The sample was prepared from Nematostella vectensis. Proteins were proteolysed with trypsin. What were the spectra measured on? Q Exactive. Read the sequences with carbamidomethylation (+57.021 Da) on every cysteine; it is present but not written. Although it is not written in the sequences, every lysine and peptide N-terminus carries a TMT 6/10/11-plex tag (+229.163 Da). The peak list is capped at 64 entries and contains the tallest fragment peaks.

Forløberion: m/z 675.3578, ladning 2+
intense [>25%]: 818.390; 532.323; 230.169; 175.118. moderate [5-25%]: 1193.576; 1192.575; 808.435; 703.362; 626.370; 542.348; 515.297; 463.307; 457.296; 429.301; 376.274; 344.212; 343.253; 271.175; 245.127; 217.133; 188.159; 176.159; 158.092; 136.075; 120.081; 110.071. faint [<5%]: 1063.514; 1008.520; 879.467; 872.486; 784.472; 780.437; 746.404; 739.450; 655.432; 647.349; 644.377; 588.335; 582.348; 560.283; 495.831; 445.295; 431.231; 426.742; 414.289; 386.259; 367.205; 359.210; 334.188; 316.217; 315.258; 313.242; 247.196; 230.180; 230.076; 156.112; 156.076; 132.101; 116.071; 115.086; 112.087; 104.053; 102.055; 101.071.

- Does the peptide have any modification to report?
  Nope.

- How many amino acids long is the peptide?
  A total of 9 residues.

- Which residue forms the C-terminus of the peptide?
  R, that is, arginine.

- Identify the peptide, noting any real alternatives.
  NIMDDPFIR
Assignment confidence: 98%
Could also be: none close

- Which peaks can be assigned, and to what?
  175.12 y1 +R; 532.32 y4 +PFI; 647.35 y5 +D; 344.21 b1 +N; 457.30 b2 +I; 588.34 b3 +M; 703.36 b4 +D; 818.39 b5 +D; 158.09 y1-NH3; 271.18 y2-NH3; 515.30 y4-NH3; 316.22 a1; 429.30 a2; 217.13 int(PF-CO); 245.13 int(PF); 104.05 M immonium; 112.09 R-NH3 immonium; 120.08 F immonium; 230.17 intact tag

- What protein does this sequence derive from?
  COP9 signalosome complex subunit 2 (NEMVEDRAFT_v1g160233, A7RLS7), residues 324 to 332.

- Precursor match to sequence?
  Calculated m/z: 675.3579; error: -0.1 ppm.

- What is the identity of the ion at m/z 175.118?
  That's y1 at m/z 175.118, in other words the last residue (R), charge 1+.

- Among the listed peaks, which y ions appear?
  y1, y4 and y5.